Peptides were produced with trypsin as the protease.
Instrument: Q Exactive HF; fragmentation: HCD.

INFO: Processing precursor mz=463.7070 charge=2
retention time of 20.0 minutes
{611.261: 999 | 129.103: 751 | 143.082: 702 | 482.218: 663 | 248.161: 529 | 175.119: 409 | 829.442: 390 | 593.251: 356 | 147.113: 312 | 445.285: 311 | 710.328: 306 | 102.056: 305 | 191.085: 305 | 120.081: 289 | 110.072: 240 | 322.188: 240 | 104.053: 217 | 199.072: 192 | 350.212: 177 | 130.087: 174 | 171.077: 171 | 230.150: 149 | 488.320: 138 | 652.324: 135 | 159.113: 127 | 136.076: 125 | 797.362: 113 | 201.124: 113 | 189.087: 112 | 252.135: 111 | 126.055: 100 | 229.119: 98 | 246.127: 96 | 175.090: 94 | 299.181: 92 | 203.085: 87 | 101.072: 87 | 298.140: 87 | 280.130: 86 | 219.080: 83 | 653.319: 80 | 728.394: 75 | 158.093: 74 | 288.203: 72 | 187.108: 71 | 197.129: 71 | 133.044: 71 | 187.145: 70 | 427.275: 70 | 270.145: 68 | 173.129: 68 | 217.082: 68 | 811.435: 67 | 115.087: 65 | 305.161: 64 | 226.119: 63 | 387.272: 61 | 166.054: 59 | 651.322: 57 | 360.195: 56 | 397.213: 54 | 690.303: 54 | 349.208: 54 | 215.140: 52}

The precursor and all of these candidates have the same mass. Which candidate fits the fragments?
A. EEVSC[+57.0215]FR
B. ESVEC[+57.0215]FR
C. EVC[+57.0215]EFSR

B
Ion types: b and y; matched: 4 for A, 7 for B and 3 for C.

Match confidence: very high, 99%
Peak identities: 102.056 a1, 120.081 immonium F, 133.044 immonium C(cam), 158.093 y1-NH3, 175.119 y1, 189.087 a2, 199.072 b2-H2O, 217.082 b2, 298.140 b3-H2O, 305.161 y2-NH3, 322.188 y2, 482.218 y3, 593.251 y4-H2O, 611.261 y4, 710.328 y5, 797.362 y6